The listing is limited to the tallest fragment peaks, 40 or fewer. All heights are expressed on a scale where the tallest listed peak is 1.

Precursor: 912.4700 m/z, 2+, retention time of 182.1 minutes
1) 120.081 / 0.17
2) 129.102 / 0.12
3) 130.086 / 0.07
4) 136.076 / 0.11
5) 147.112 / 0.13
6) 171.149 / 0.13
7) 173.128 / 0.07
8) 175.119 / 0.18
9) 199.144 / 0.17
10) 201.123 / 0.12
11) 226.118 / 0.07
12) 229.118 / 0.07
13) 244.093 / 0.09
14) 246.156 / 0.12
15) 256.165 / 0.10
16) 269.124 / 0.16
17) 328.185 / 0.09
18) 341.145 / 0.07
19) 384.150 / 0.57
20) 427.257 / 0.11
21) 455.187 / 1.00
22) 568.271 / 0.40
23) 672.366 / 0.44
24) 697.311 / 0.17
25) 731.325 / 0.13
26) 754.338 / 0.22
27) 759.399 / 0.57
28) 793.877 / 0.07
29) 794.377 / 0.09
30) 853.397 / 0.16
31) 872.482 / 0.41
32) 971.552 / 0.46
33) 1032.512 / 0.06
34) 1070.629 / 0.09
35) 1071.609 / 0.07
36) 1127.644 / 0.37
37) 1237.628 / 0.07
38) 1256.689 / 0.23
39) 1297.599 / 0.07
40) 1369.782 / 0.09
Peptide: [+43.0058]-PQDALEGVVLSPSLEAR (prob. 99%)
Calculated monoisotopic mass: 1822.9425 Da; Mass error: -9.3 ppm; Backbone bonds with an ion: 12 of 16; Protein match: ATPase family AAA domain-containing protein 3A (ATAD3A, Q9NVI7); Residues the ladder does not order: P1-Q2, P12-E15
Fragment ions:
1) 120.081 / 0.17 "?"
2) 129.102 / 0.12 "?"
3) 130.086 / 0.07 "?"
4) 136.076 / 0.11 "?"
5) 147.112 / 0.13 "?"
6) 171.149 / 0.13 "VV-CO internal"
7) 173.128 / 0.07 "LS-CO internal"
8) 175.119 / 0.18 "y1"
9) 199.144 / 0.17 "VV internal"
10) 201.123 / 0.12 "LS internal"
11) 226.118 / 0.07 "?"
12) 229.118 / 0.07 "?"
13) 244.093 / 0.09 "QD internal"
14) 246.156 / 0.12 "y2"
15) 256.165 / 0.10 "GVV internal"
16) 269.124 / 0.16 "b2"
17) 328.185 / 0.09 "?"
18) 341.145 / 0.07 "?"
19) 384.150 / 0.57 "b3"
20) 427.257 / 0.11 "?"
21) 455.187 / 1.00 "b4"
22) 568.271 / 0.40 "b5"
23) 672.366 / 0.44 "y6"
24) 697.311 / 0.17 "b6"
25) 731.325 / 0.13 "?"
26) 754.338 / 0.22 "b7"
27) 759.399 / 0.57 "y7"
28) 793.877 / 0.07 "?"
29) 794.377 / 0.09 "?"
30) 853.397 / 0.16 "b8"
31) 872.482 / 0.41 "y8"
32) 971.552 / 0.46 "y9"
33) 1032.512 / 0.06 "?"
34) 1070.629 / 0.09 "y10"
35) 1071.609 / 0.07 "?"
36) 1127.644 / 0.37 "y11"
37) 1237.628 / 0.07 "?"
38) 1256.689 / 0.23 "y12"
39) 1297.599 / 0.07 "?"
40) 1369.782 / 0.09 "?"

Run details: The sample material stems from Homo sapiens. Sample details: run type: fraction series; strain: HEK293; material: cells; dose: 250 µg peptide; fraction: 01. The protease used was trypsin. Fragmentation technique: HCD.